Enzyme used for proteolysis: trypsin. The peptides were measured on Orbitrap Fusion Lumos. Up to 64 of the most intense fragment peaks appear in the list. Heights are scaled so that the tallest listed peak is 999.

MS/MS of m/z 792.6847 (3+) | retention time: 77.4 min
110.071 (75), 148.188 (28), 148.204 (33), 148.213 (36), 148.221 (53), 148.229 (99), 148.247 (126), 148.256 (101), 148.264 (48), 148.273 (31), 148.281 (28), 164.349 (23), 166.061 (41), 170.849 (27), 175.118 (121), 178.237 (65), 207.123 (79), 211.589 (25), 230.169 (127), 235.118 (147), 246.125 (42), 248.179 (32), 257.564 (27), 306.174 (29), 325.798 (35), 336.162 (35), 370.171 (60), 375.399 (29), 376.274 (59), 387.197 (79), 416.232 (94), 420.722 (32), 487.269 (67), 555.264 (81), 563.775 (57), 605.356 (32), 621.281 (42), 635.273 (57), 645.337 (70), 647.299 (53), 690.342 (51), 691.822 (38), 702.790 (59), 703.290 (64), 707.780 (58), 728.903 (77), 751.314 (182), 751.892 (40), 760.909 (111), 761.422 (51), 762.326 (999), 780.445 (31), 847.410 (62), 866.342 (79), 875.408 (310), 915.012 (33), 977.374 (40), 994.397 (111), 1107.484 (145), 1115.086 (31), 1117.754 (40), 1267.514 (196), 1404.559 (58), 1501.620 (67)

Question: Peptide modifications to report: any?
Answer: Yes: a TMT 6/10/11-plex tag on the N-terminus, carbamidomethylation on C4, carbamidomethylation on C9 and carbamidomethylation on C13.

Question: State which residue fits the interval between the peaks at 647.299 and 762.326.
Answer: With a residue mass of 115.027, aspartate (D) matches the gap of 115.027.

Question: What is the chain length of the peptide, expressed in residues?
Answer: Length: 18 residues.

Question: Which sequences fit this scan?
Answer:
1. [TMT6plex]-GEAC[Carbamidomethyl]DIPHC[Carbamidomethyl]IQDC[Carbamidomethyl]GFPDR, 99%

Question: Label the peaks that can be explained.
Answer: 110.071 is imm. H, 175.118 is y1, 207.123 is internal PH-CO, 230.169 is tag ion, 235.118 is internal PH, 370.171 is y3-NH3, 387.197 is y3, 416.232 is b2, 487.269 is b3, 555.264 is b8 2+, 635.273 is b9 2+, 647.299 is b4, 691.822 is b10 2+, 702.790 is y11 2+, 703.290 is y11 2+ M+1, 751.314 is y6, 762.326 is b5, 847.410 is a6, 866.342 is y7, 875.408 is b6, 977.374 is y8-NH3, 994.397 is y8, 1107.484 is y9, 1267.514 is y10, 1404.559 is y11, 1501.620 is y12

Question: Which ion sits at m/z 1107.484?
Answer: m/z 1107.484 is due to y9, that is, the last 9 residues (IQDCGFPDR), charge 1+.

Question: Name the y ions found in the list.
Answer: y1, y3, y6, y7, y8, y9, y10, y11 and y12.

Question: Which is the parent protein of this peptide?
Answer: Attractin (ATRN, A0ABI7Y719), residues 268 to 285.

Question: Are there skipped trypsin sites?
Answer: The peptide contains none.